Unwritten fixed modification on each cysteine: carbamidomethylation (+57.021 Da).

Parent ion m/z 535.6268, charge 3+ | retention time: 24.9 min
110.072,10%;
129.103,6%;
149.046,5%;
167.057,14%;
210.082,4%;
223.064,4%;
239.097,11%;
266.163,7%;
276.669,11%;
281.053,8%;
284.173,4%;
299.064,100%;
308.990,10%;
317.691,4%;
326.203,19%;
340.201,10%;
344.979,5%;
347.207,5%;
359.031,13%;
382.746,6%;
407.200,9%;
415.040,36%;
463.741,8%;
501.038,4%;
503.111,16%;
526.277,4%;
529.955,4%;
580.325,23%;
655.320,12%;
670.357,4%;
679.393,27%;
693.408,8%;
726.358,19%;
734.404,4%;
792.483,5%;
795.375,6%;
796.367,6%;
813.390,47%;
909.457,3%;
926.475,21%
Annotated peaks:
y2+ +HK 284.173
y4+ +QN 526.277
y5+ +E 655.320
y6+ +A 726.358
y7+ +S 813.390
y7++ 407.200
y8+ +L 926.475
y8++ 463.741
y13++ 670.357
y14++ +K 734.404
b2+ +HK 266.163
b6+ 580.325
b7+ +V 679.393
b7++ 340.201
b8+ +L 792.483
y1-H2O+ 129.103
y7-H2O+ 795.375
y7-NH3+ 796.367
y8-NH3+ 909.457
p-NH3+++ 529.955
Imm-H 110.072
Match: HKGSVAVLSAEQNHK
ID confidence: 0.99
Other contenders: none
Modifications: none; Bond coverage: 9 of 14; Species: Homo sapiens; Measured neutral mass: 1603.859 Da; Order taken from the database: G3-A6, Q12-N13, H14-K15

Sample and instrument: The sample analysed here came from Homo sapiens. The protease here was trypsin. Fragmentation | HCD.